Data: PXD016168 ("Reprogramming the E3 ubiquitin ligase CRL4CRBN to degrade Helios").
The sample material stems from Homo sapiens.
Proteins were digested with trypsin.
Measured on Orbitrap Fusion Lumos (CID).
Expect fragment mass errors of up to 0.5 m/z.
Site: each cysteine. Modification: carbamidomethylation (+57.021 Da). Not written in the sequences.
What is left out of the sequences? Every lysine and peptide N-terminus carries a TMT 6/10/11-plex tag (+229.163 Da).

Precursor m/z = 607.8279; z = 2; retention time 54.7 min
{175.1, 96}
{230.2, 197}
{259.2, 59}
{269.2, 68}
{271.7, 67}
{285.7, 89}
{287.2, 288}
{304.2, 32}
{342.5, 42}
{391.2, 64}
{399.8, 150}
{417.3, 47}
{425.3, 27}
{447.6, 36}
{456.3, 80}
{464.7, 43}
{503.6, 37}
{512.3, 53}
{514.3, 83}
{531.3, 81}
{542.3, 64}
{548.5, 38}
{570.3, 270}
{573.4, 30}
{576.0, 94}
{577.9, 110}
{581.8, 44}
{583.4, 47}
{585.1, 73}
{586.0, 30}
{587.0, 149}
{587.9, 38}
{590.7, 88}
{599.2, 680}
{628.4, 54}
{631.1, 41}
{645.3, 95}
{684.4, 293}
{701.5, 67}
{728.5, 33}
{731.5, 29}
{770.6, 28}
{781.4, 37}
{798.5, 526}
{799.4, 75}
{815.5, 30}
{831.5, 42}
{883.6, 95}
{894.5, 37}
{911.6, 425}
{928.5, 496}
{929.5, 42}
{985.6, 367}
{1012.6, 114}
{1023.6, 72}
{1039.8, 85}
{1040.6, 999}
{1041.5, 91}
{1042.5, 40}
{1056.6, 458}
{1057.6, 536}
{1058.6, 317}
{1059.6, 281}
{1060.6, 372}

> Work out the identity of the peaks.
- y1, 175.1
- a1, 259.2
- b1, 287.2
- y2, 304.2
- y3, 417.3
- y4-NH3, 514.3
- y4, 531.3
- a3, 542.3
- b3, 570.3
- p-H2O++, 599.2
- y5-NH3, 628.4
- y5, 645.3
- b4, 684.4
- b5-NH3, 781.4
- b5, 798.5
- b5 isotope, 799.4
- y6, 831.5
- a6, 883.6
- b6-NH3, 894.5
- b6, 911.6
- y7, 928.5
- y7 isotope, 929.5
- a7, 1012.6
- b7-NH3, 1023.6
- b7, 1040.6
- b7 isotope, 1041.5

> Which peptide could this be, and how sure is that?
GPWNNLER
Posterior probability: 99%